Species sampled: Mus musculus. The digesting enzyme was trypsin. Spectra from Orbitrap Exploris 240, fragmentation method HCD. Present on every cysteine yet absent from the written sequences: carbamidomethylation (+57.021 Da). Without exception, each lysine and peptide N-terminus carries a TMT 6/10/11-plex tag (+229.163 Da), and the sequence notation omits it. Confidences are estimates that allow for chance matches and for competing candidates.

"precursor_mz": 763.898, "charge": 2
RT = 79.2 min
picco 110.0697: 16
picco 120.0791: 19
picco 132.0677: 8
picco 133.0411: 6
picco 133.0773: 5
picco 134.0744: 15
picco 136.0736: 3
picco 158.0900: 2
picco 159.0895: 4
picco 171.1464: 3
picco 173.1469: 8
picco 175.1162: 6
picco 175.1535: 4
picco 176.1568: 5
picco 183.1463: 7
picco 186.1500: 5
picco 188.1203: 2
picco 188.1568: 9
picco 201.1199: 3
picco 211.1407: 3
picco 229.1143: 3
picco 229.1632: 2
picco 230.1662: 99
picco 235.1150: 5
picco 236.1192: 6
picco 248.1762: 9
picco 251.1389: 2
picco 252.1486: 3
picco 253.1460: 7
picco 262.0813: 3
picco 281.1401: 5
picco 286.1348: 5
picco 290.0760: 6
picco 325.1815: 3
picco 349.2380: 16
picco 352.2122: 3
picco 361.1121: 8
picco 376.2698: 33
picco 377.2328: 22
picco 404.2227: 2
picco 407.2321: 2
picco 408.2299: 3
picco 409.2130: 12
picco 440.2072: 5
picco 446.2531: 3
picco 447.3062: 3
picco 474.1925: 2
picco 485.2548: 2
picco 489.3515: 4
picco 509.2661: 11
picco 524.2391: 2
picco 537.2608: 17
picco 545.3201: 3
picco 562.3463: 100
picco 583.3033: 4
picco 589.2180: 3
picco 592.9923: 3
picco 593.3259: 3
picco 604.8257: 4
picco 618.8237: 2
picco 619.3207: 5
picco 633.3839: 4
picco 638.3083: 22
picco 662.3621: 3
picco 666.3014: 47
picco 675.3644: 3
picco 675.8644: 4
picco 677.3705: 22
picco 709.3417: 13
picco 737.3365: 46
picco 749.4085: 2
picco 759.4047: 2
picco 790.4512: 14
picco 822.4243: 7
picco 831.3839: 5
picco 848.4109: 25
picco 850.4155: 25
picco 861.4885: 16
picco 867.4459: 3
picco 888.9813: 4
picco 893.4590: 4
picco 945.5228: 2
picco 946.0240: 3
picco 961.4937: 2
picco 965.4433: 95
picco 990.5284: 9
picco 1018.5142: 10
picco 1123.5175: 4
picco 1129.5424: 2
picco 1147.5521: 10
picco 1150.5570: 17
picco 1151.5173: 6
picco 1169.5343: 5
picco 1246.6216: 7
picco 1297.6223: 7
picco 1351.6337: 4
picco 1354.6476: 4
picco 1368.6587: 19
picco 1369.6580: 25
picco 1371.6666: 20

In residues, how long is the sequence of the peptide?
Number of residues: 8.

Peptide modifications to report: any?
No modifications to list.

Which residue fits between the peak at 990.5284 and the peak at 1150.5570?
Peak-to-peak difference 160.0286; matches cysteine (C) with carbamidomethylation, residue mass 160.0306.

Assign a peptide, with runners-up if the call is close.
FCEALDWK (confidence 0.99)

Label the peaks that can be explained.
376.2698: y1; 562.3463: y2; 677.3705: y3; 790.4512: y4; 861.4885: y5; 990.5284: y6; 1150.5570: y7; 377.2328: b1; 537.2608: b2; 666.3014: b3; 737.3365: b4; 850.4155: b5; 965.4433: b6; 1151.5173: b7; 545.3201: y2-NH3; 349.2380: a1; 509.2661: a2; 638.3083: a3; 709.3417: a4; 822.4243: a5; 201.1199: LD-CO internal; 229.1143: LD internal; 262.0813: CE-CO internal; 290.0760: CE internal; 361.1121: CEA internal; 474.1925: CEAL internal; 120.0791: immonium F; 133.0411: immonium C(cam); 159.0895: immonium W; 230.1662: cleaved tag